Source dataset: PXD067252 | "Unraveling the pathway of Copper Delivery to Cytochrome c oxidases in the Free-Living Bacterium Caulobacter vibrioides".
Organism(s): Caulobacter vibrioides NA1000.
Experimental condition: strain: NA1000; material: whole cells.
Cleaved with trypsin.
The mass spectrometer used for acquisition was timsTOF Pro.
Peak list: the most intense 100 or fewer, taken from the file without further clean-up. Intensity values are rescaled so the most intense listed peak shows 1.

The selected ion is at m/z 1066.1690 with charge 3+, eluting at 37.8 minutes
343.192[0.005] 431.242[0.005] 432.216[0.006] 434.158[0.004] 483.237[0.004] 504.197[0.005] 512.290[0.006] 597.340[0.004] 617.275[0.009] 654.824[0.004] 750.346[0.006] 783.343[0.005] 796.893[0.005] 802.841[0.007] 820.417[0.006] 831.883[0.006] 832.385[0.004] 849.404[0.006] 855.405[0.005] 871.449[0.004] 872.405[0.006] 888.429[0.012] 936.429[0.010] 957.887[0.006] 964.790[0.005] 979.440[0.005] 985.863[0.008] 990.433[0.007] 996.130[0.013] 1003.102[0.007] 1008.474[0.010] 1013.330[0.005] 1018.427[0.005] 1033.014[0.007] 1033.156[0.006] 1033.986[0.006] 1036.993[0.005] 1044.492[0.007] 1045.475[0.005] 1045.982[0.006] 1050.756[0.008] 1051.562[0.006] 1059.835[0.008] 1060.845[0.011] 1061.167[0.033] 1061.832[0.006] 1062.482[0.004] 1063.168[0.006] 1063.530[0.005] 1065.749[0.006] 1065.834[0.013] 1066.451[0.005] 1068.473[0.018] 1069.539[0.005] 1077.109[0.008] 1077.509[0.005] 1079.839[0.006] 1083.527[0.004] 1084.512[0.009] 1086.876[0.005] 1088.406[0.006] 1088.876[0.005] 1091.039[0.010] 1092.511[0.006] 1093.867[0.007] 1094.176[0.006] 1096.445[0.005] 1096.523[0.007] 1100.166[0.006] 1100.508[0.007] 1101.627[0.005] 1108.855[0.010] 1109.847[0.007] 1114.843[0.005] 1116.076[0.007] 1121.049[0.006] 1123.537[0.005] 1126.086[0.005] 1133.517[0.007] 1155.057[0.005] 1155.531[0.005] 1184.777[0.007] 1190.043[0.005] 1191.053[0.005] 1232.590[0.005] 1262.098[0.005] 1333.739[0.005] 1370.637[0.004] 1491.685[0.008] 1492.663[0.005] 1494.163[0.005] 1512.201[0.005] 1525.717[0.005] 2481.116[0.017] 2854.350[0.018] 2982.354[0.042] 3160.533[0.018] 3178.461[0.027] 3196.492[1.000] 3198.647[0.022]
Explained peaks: 343.192 (b3+) | 432.216 (y3+) | 617.275 (b5+) | 654.824 (y11++) | 750.346 (b13++) | 831.883 (b14++) | 832.385 (b14++ iso1) | 849.404 (y14++) | 888.429 (b8+) | 936.429 (y7+) | 979.440 (b17-H2O++) | 990.433 (y8-NH3+) | 1155.057 (y19++) | 1232.590 (y21-NH3++) | 1370.637 (y23++) | 1491.685 (y25++) | 2481.116 (y21+) | 2854.350 (y24+) | 2982.354 (y25+) | 3196.492 (p+)
Proposed sequence: TLQNC[Carbamidomethyl]VTAENPDRYPESITADEFLQ[Deamidated]QR - long shot; else TLQNC[Carbamidomethyl]VTAENPDRYPESITADEFLQQ[Deamidated]R - long shot; else TLQNC[Carbamidomethyl]VTAEN[Deamidated]PDRYPESITADEFLQQR - long shot; else TLQNC[Carbamidomethyl]VTAENPDRYPESITADEFLQQR with an M+1 precursor - long shot
Measured neutral mass: 3195.485 Da